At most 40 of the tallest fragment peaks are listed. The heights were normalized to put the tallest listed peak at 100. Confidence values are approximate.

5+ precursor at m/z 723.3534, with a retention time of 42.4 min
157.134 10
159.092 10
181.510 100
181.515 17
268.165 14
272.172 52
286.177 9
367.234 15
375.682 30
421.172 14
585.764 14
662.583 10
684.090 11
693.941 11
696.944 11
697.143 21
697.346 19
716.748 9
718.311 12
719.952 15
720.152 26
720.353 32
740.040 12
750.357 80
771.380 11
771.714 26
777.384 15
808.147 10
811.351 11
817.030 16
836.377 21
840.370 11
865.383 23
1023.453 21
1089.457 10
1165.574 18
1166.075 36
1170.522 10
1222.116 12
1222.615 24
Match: GGPGTAGVGSAKDEFLTAVRGDQTGLFGTDPEYWR (tentative, 60%)
Observed mass: 3611.731 Da
Fragment annotation:
157.134 10 ?
159.092 10 imm. W
181.510 100 ?
181.515 17 ?
268.165 14 internal LTA-18
272.172 52 ?
286.177 9 internal LTA
367.234 15 ?
375.682 30 y5^2+
421.172 14 internal FGTD
585.764 14 y9^2+
662.583 10 ?
684.090 11 ?
693.941 11 ?
696.944 11 ?
697.143 21 ?
697.346 19 ?
716.748 9 ?
718.311 12 ?
719.952 15 prec-17^5+
720.152 26 prec-17^5+ iso1
720.353 32 prec-17^5+ iso2
740.040 12 ?
750.357 80 y5
771.380 11 ?
771.714 26 ?
777.384 15 b25^3+
808.147 10 ?
811.351 11 ?
817.030 16 ?
836.377 21 ?
840.370 11 ?
865.383 23 y6
1023.453 21 y8
1089.457 10 ?
1165.574 18 b25^2+
1166.075 36 b25^2+ iso1
1170.522 10 y9
1222.116 12 b26^2+
1222.615 24 b26^2+ iso1

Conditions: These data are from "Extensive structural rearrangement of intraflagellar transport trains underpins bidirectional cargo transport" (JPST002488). Source organism: Chlamydomonas reinhardtii. Conditions of this sample: strain: CC-4422 (dhc1b-3, mt+); genotype: dhc1b-3 temperature-sensitive dynein-2 heavy chain mutant; material: cilia; treatment: 34 °C for 10 hours, in situ DSSO cross-linking; medium: Tris-acetate-phosphate (TAP); extract: DSSO cross-linked peptides, size exclusion chromatography fraction; fraction: SEC A4. The sample was digested using trypsin. Mass spectrometer used: Orbitrap Eclipse.